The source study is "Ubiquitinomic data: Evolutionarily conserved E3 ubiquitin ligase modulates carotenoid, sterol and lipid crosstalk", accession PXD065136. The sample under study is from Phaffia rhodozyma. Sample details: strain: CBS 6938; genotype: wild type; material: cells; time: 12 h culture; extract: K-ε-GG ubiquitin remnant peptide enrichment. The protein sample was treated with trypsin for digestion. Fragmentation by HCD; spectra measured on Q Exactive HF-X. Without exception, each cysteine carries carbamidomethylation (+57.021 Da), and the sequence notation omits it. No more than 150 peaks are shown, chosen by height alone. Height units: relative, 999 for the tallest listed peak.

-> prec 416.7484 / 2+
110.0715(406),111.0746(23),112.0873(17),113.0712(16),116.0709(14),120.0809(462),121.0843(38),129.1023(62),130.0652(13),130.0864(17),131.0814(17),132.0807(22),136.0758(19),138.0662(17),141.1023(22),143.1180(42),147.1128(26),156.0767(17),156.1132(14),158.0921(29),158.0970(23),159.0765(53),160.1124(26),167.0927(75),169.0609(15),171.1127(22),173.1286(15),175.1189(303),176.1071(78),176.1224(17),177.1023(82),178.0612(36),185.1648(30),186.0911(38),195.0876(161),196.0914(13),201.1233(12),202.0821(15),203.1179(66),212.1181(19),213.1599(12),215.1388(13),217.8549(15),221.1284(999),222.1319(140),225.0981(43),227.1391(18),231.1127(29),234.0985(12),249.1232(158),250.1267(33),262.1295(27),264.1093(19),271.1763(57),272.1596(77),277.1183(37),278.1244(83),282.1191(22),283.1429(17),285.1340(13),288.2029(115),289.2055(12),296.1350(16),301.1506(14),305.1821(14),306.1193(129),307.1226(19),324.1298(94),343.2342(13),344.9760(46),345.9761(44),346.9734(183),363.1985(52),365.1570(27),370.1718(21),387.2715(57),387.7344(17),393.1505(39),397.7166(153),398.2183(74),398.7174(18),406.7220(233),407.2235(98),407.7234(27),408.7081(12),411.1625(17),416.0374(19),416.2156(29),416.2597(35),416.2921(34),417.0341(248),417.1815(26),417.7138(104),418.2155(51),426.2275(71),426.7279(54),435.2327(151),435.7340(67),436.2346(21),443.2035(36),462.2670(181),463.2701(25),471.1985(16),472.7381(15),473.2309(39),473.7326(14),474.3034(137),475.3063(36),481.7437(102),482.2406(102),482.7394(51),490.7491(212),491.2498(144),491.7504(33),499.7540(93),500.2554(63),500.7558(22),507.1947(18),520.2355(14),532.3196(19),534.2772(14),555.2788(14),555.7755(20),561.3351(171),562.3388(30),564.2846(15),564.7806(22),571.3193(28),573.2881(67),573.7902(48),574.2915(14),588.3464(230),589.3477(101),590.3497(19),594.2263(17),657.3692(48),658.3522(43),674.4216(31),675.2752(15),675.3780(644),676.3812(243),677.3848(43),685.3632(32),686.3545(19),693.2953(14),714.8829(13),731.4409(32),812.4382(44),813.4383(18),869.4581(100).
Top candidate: TGLVVTSR
Confidence: 90%
Elemental formula: C35H65N11O12
Mass error: +1.0 ppm
Backbone bonds with an ion: 6 of 7
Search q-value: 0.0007
Residues whose order the peaks leave open: T6-S7
Peak assignments: 112.0873 [R-NH3 immonium], 131.0814 [a2], 158.0921 [y1-NH3], 159.0765 [b2], 175.1189 [y1], 176.1224 [y1 13C], 272.1596 [b3], 363.1985 [y3], 462.2670 [y4], 463.2701 [y4 13C], 561.3351 [y5], 562.3388 [y5 13C], 674.4216 [y6], 731.4409 [y7]